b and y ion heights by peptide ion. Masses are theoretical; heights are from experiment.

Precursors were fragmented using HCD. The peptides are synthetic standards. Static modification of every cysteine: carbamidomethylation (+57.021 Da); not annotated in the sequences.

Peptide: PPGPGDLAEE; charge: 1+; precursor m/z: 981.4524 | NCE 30
195.113 3 b2
252.134 5 b3
461.224 2 y4
521.235 67 b6
634.320 14 b7
705.357 19 b8
730.325 28 y7
787.347 46 y8
834.399 21 b9
884.400 100 y9

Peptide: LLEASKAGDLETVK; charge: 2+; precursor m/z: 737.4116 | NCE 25
147.113 59 y1
227.175 75 b2
246.181 13 y2
347.229 29 y3
356.218 49 b3
427.255 29 b4
514.287 15 b5
559.806 47 y11++
589.356 59 y5
624.328 90 y12++
642.382 27 b6
680.870 40 y13++
713.419 48 b7
761.404 73 y7
832.441 100 y8
885.468 40 b9
960.536 41 y9
1047.568 54 y10
1118.605 42 y11
1127.594 11 b11
1228.642 14 b12
1247.648 43 y12

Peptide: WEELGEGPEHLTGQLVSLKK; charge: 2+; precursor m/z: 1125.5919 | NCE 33
147.113 15 y1
275.208 77 y2
316.129 78 b2
388.292 13 y3
445.172 100 b3
475.324 98 y4
558.256 22 b4
574.392 21 y5
615.277 13 b5
687.476 13 y6
744.320 13 b6
753.936 62 y14++
846.968 51 y16++
872.556 34 y8
903.510 55 y17++
968.031 76 y18++
973.604 77 y9
1032.552 48 y19++
1086.688 47 y10
1164.496 21 b10
1223.747 61 y11
1277.580 21 b11
1506.864 44 y14

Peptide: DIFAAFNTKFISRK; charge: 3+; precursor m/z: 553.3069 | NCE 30
147.113 2 y1
229.118 16 b2
376.187 5 b3
390.246 2 y3
447.224 1 b4
497.296 2 y8++
503.330 2 y4
570.830 9 y9++
606.348 26 y10++
641.867 39 y11++
650.398 4 y5
715.401 100 y12++
778.493 2 y6
879.541 1 y7
993.584 2 y8

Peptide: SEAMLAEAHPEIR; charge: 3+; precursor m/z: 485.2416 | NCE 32
175.119 13 y1
217.082 98 b2
257.653 3 y4++
288.119 40 b3
288.203 35 y2
326.182 14 y5++
361.701 13 y6++
419.159 2 b4
426.222 13 y7++
461.741 56 y8++
514.298 100 y4
518.283 53 y9++
583.803 20 y10++
619.322 27 y11++
651.357 37 y5
722.394 39 y6
851.437 33 y7
922.474 47 y8
1035.558 15 y9

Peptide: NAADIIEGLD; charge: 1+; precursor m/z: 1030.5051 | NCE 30
186.087 21 b2
247.129 2 y2
257.124 12 b3
304.150 2 y3
372.151 100 b4
433.193 4 y4
485.235 58 b5
546.277 5 y5
598.320 12 b6
727.362 4 b7
784.384 8 b8
897.468 2 b9

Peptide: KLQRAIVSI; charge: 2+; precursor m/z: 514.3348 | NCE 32
132.102 34 y1
219.134 100 y2
242.186 6 b2
299.195 9 b5++
318.202 8 y3
355.737 61 b6++
370.245 2 b3
405.271 67 b7++
448.787 37 b8++
526.346 7 b4
597.383 12 b5
658.425 8 y6
710.467 51 b6
786.483 53 y7
809.536 58 b7
896.568 16 b8
899.567 50 y8

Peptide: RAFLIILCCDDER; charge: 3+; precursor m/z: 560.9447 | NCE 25
175.119 3 y1
301.195 5 b5++
304.162 14 y2
347.627 5 y5++
357.737 13 b6++
375.214 2 b3
414.279 8 b7++
419.188 6 y3
427.642 28 y6++
484.184 21 y7++
488.298 23 b4
534.215 13 y4
540.726 5 y8++
601.382 97 b5
694.246 49 y5
714.466 100 b6
827.550 26 b7
854.277 91 y6
967.361 46 y7
987.581 4 b8
1080.445 10 y8

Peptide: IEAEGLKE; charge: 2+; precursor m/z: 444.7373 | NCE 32
148.060 9 y1
243.134 69 b2
276.155 95 y2
314.171 9 b3
389.239 9 y3
446.261 40 y4
500.235 12 b5
575.304 17 y5
646.341 100 y6
775.383 75 y7

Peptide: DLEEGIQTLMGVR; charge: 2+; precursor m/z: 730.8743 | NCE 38
175.119 36 y1
229.118 67 b2
274.187 9 y2
331.209 34 y3
358.161 19 b3
462.249 33 y4
487.203 3 b4
544.225 9 b5
575.333 25 y5
657.309 2 b6
676.381 56 y6
804.440 100 y7
917.524 23 y8
974.545 93 y9
1103.588 52 y10
1232.630 24 y11

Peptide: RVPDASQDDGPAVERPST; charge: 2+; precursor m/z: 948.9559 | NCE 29
256.177 8 b2
304.150 6 y3
460.251 12 y4
468.257 56 b4
539.294 2 b5
589.294 2 y5
605.278 3 b12++
688.362 2 y6
754.384 3 b7
797.384 31 b15++
821.371 5 y16++
856.452 3 y8
869.411 33 b8
870.905 2 y17++
889.427 7 b17++
913.474 100 y9
984.438 95 b9
1028.501 26 y10
1041.460 5 b10
1143.528 2 y11
1209.549 4 b12
1308.618 4 b13
1358.618 1 y13
1429.655 31 y14
1437.661 6 b14
1641.735 7 y16
1740.803 2 y17

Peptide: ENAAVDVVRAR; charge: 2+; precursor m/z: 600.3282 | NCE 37
175.119 41 y1
244.093 47 b2
246.156 15 y2
300.701 100 y5++
315.130 54 b3
358.214 8 y6++
386.167 18 b4
402.257 5 y3
407.748 8 y7++
443.267 12 y8++
478.785 23 y9++
485.235 3 b5
501.326 7 y4
535.807 39 y10++
715.421 29 y6
814.489 25 y7
885.526 23 y8
954.500 9 b9
956.564 12 y9
1025.537 5 b10

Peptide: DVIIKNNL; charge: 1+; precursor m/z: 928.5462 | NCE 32
215.103 52 b2
328.187 100 b3
360.188 5 y3
441.271 16 b4
488.283 48 y4
569.366 2 b5
601.367 18 y5
683.409 13 b6
714.451 4 y6
797.452 5 b7

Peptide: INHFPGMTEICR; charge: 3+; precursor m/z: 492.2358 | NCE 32
175.119 25 y1
224.620 4 y3++
228.134 2 b2
305.161 2 b5++
333.672 4 b6++
335.150 40 y2
339.666 6 y5++
365.193 43 b3
448.234 100 y3
449.716 3 b8++
482.223 5 y8++
512.262 40 b4
577.276 85 y4
666.336 30 b6
678.324 96 y5
797.376 12 b7
809.364 9 y6
866.386 12 y7
898.424 2 b8
963.439 12 y8
1027.467 1 b9
1110.507 2 y9